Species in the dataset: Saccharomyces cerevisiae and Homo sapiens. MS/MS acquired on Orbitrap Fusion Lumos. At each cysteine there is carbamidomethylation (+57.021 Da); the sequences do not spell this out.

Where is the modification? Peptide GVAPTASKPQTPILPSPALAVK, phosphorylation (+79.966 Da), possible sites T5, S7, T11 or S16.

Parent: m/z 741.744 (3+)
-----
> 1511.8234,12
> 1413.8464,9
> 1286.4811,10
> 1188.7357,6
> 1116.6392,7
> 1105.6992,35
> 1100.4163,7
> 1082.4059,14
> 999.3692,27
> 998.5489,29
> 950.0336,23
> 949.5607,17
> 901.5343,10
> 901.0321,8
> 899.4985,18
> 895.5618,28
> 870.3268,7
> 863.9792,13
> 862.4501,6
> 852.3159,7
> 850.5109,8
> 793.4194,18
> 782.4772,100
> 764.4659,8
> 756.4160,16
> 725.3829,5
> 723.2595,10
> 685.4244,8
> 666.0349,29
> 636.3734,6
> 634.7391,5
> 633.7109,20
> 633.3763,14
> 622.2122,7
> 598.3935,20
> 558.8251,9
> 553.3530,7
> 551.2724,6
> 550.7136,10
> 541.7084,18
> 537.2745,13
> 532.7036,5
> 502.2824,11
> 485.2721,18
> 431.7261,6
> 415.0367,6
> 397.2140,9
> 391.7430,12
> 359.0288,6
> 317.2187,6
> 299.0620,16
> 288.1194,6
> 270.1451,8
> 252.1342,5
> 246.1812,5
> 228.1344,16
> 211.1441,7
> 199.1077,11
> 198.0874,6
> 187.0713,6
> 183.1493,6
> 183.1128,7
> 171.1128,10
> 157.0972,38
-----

Localized to T11: GVAPTASKPQT[+79.9663]PILPSPALAVK. y14^2 at 756.4160 and y14 at 1511.8234 can be explained by T11 but not by S7. y8 at 782.4772, y9 at 895.5618 and y11 at 1105.6992 will fit T11 but will not fit S16. Ion(s) y14^2 at 756.4160, y16^2 at 863.9792 and y17^2 at 899.4985: match for T11, no match for T5.

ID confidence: firm, 98%
Annotated peaks: b2 157.10; internal VA 171.11; internal PI-CO 183.15; internal PT 199.11; internal PI 211.14; b3 228.13; y2 246.18; internal APT-H2O 252.13; internal APT 270.15; y3 317.22; y8^2 391.74; internal PTASK 485.27; y11^2 553.35; y6 598.39; y19^3 666.03; y7 685.42; y14^2 756.42; y8-H2O 764.47; y8 782.48; y17-H3PO4^2 850.51; y16^2 863.98; y9 895.56; y17^2 899.50; y18-H3PO4^2 901.03; y18-H3PO4^2 isotope 901.53; y19-H3PO4^2 949.56; y19^2 998.55; y11 1105.70; y12-H3PO4 1188.74; y14-H3PO4 1413.85; y14 1511.82